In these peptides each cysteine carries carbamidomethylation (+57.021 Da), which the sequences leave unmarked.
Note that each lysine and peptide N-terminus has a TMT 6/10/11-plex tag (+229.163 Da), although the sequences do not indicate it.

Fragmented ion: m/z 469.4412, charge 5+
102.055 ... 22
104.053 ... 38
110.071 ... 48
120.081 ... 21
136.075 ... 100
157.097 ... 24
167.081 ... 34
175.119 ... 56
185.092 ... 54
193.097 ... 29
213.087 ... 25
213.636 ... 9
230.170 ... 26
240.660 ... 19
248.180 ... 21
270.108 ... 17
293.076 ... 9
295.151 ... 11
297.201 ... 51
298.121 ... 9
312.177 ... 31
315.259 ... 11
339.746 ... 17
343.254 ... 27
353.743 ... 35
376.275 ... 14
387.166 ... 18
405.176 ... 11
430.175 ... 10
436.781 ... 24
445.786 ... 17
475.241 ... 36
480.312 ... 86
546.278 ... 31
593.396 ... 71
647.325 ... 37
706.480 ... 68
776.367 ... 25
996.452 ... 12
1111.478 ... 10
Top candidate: IHLLPSMNPDGYETAYHR (99%)
PTMs: only the fixed ones | Intensity explained: 87% | Bonds covered: 13 of 17 | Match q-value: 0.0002 | Source protein: Probable carboxypeptidase X1 (Cpxm1, Q9Z100) | Residues: 386-403 | Precursor neutral mass: 2342.170 Da
Annotated peaks:
175.119: y1
312.177: y2
475.241: y3
546.278: y4
647.325: y5
776.367: y6
996.452: y8
1111.478: y9
343.254: b1
480.312: b2
240.660: b2^2
593.396: b3
297.201: b3^2
706.480: b4
353.743: b4^2
445.786: b6^2
295.151: y2-17
436.781: b6-18^2
315.259: a1
157.097: internal PS-28
167.081: internal PS-18
185.092: internal PS
213.087: internal PD
270.108: internal PDG
430.175: internal PSMN
102.055: immonium E
104.053: immonium M
110.071: immonium H
136.075: immonium Y
230.170: cleaved tag

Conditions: This one is from Mus musculus. Conditions of this sample: material: primary lung fibroblasts; tmt channels: control, hypoosmotic, hyperosmotic, low temperature, high temperature (duplicates) mixed in one run. Proteolysis: trypsin. Instrument and fragmentation method: Q Exactive, HCD.